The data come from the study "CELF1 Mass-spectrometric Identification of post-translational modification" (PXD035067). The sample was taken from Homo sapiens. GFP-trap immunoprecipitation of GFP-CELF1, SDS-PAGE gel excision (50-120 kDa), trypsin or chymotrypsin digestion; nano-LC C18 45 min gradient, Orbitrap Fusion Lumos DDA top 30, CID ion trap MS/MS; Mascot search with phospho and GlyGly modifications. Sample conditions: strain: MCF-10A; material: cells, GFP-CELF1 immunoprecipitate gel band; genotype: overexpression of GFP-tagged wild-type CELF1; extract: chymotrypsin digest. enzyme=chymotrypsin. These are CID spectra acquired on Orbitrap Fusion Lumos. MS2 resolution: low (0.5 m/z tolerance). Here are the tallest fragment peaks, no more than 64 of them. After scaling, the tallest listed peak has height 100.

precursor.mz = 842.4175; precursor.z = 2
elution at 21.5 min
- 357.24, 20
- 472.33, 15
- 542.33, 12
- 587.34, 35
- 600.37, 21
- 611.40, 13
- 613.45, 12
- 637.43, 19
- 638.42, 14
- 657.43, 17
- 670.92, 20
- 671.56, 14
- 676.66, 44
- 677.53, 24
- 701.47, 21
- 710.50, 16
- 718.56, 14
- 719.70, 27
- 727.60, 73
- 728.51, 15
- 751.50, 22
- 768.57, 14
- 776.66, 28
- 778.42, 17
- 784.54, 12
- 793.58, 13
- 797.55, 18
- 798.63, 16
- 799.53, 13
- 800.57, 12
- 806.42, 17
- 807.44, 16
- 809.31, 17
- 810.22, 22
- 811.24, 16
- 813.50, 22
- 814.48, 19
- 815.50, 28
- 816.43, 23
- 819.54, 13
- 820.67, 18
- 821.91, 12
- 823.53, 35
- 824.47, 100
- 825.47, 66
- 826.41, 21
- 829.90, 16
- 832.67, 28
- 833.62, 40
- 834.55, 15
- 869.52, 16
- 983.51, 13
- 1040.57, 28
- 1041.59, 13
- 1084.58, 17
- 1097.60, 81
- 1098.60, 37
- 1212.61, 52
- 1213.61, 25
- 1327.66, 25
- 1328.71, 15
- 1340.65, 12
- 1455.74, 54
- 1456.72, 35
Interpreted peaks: 357.24 y3 | 600.37 y6 | 701.47 y7 | 815.50 y8 | 1040.57 y10 | 1097.60 y11 | 1212.61 y12 | 1340.65 y13 | 670.92 y13++ | 727.60 y14++ | 587.34 b5 | 869.52 b8 | 983.51 b9 | 1084.58 b10 | 1327.66 b13 | 1455.74 b14 | 472.33 y4 or b4 | 833.62 precursor-H2O++ | 1041.59 y10 isotope | 1098.60 y11 isotope | 1213.61 y12 isotope | 1328.71 b13 isotope | 1456.72 b14 isotope
Peptide candidates:
#1 VMIQDGPQNTGADKPL (prob. 99%)
PTMs: none
Explained intensity: 44%
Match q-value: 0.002
Precursor neutral mass: 1682.820 Da
Cleavage: one end was not made by the enzyme
Order taken from the database: V1-M2, P7-Q8, G11-D13, P15-L16